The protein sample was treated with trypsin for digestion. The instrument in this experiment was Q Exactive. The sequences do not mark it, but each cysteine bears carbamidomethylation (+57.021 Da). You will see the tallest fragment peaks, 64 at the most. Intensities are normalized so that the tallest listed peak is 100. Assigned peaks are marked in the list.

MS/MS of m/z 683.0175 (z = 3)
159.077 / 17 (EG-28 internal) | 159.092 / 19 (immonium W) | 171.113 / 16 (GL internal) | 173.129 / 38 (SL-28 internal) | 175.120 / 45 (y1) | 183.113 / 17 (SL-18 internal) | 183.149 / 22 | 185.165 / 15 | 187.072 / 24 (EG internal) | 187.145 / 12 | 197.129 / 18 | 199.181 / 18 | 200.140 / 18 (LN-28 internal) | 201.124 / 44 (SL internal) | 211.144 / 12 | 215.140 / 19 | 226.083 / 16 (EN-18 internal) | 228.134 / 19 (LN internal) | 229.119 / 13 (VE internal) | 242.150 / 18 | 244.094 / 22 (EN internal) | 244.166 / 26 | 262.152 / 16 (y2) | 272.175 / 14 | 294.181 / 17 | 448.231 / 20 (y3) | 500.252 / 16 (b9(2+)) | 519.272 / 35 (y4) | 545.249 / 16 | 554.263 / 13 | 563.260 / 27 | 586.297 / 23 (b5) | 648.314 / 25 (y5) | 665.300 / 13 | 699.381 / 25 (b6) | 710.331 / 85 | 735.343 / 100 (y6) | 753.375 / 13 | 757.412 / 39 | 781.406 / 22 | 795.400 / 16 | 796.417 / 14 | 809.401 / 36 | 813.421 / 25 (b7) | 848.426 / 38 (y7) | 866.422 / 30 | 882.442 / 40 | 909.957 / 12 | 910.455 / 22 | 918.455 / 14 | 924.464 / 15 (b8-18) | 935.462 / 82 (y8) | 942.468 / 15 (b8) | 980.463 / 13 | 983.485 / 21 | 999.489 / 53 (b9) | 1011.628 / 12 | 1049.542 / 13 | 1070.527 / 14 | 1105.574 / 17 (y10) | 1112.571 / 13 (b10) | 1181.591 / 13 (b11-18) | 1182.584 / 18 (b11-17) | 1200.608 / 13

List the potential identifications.
RVENSLNEGLSLSEAWSR
ID confidence: 99%

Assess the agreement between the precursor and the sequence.
Theoretical m/z = 683.0116, thus error = +8.6 ppm.

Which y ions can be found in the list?
y1, y2, y3, y4, y5, y6, y7, y8 and y10.